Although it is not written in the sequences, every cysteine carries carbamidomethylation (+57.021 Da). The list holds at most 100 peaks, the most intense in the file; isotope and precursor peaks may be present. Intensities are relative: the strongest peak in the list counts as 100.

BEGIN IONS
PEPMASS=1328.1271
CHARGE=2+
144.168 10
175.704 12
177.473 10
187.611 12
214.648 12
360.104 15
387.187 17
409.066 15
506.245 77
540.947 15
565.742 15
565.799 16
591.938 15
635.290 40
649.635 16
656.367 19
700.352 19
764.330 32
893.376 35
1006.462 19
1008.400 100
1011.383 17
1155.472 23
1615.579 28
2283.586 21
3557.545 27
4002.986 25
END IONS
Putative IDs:
1) ENGFTGWTETSVKENKNINEAMR (60%)
Measured neutral mass: 2654.240 Da
Fragment ions: 506.245: y4; 893.376: b8

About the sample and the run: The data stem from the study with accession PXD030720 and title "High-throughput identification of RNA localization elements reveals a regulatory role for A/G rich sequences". The sample material stems from Mus musculus. Recorded for this sample: material: RNA pull-down eluate from differentiated neuronal cell lysate; extract: desthiobiotinylated RNA affinity purification. The digesting enzyme was trypsin. Source instrument: Q Exactive HF. Note that fragments of known charge are reported as if singly charged.